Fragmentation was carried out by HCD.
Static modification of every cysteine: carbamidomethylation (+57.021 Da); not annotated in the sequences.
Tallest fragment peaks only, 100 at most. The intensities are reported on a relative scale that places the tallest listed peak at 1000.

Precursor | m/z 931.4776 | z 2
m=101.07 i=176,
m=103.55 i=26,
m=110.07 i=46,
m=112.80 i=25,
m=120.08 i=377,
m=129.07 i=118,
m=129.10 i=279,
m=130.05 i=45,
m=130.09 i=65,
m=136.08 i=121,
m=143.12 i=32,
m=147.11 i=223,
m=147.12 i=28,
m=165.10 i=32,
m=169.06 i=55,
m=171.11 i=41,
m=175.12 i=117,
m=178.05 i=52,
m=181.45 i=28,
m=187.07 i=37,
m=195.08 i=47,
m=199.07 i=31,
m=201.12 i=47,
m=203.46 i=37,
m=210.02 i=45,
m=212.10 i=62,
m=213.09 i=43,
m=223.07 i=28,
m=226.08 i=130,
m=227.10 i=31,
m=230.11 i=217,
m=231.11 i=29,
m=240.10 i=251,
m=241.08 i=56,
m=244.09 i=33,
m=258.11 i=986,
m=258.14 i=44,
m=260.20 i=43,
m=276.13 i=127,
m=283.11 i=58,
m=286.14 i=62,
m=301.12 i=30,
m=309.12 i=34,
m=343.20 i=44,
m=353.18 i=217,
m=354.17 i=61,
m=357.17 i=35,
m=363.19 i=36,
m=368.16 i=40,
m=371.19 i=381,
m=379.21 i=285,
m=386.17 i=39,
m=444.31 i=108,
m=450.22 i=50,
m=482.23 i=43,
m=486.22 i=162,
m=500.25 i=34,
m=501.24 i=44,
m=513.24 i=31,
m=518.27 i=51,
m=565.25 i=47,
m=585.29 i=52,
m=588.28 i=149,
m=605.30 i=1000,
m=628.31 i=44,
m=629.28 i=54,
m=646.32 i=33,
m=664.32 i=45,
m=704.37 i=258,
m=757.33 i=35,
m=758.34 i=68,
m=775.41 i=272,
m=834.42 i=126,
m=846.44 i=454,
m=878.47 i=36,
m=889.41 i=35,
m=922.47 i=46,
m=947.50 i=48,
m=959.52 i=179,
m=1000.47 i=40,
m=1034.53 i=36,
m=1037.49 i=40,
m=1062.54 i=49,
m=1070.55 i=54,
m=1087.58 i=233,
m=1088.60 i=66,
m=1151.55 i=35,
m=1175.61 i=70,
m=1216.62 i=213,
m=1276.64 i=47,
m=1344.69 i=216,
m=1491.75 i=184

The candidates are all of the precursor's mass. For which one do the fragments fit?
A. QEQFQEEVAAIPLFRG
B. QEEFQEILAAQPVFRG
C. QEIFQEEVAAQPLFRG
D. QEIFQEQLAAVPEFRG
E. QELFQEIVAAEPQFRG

D (QEIFQEQLAAVPEFRG).

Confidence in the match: 0.99
Marked peaks: {"101.07": "a1", "120.08": "imm(F)", "143.12": "int. AV-CO", "171.11": "int. AV", "227.10": "int. PE", "230.11": "a2", "240.10": "b2-H2O", "241.08": "b2-NH3", "258.11": "b2", "276.13": "int. FQ", "343.20": "a3", "353.18": "b3-H2O", "354.17": "b3-NH3", "368.16": "int. QEQ-H2O", "371.19": "b3", "379.21": "y3", "386.17": "int. QEQ", "500.25": "b4-H2O", "501.24": "b4-NH3", "518.27": "b4", "588.28": "y5-NH3", "605.30": "y5", "628.31": "b5-H2O", "629.28": "b5-NH3", "646.32": "b5", "704.37": "y6", "758.34": "b6-NH3", "775.41": "y7", "846.44": "y8", "922.47": "prec-H2O++", "959.52": "y9", "1070.55": "y10-NH3", "1087.58": "y10", "1216.62": "y11", "1344.69": "y12", "1491.75": "y13"}